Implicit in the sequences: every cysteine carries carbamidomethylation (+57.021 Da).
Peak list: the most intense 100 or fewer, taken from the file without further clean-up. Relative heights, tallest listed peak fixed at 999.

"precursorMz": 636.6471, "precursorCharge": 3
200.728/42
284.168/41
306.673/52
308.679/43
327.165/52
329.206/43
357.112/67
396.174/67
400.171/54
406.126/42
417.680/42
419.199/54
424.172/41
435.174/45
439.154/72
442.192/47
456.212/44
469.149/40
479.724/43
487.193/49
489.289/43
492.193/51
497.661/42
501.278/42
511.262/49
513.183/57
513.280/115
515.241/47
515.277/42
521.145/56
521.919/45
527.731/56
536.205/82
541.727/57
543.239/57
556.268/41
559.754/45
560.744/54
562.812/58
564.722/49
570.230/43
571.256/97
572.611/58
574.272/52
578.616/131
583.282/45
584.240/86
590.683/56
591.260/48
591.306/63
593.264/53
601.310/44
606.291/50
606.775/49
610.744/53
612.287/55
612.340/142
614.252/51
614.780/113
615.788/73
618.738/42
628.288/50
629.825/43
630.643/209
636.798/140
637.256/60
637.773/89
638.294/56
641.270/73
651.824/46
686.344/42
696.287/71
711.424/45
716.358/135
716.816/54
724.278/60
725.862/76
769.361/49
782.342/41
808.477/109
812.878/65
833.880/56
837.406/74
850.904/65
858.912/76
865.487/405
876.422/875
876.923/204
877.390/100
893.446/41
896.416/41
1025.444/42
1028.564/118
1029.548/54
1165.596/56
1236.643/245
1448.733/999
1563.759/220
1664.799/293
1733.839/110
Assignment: GVSTDPDAHYGPVVSAAHK
Reliability: 99%
Share of listed intensity explained: 53%
Cleavages seen: 13 of 18
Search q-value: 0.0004
Source protein: methylmalonate-semialdehyde dehydrogenase (CoA acylating) (iolA, A0A0H3C960)
Position in protein: 313-331
Protein's organism: Caulobacter vibrioides
Peptide ends: one end was not made by the enzyme
Order taken from the database: G1-V2, P6-D7, S15-A17, H18-K19
Peaks accounted for: y2 (284.168), y6 2+ (306.673), b4-H2O (327.165), b5-H2O (442.192), internal-DAHY (487.193), y5 (513.280), b11-H2O 2+ (541.727), y6 (612.340), precursor-H2O 3+ (630.643), internal-PDAHYG (641.270), y7 (711.424), y14-NH3 2+ (716.358), y8 (808.477), b17 2+ (812.878), y9 (865.487), y17 2+ (876.422), y17 2+ 13C (876.923), b10-H2O (1025.444), y10 (1028.564), y11 (1165.596), y12 (1236.643), y14 (1448.733), y15 (1563.759), y16 (1664.799), y17-H2O (1733.839)

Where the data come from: The sample was taken from Caulobacter vibrioides NA1000. Experimental condition: strain: NA1000; material: whole cells. Protein cleavage by trypsin. These spectra were measured on timsTOF Pro.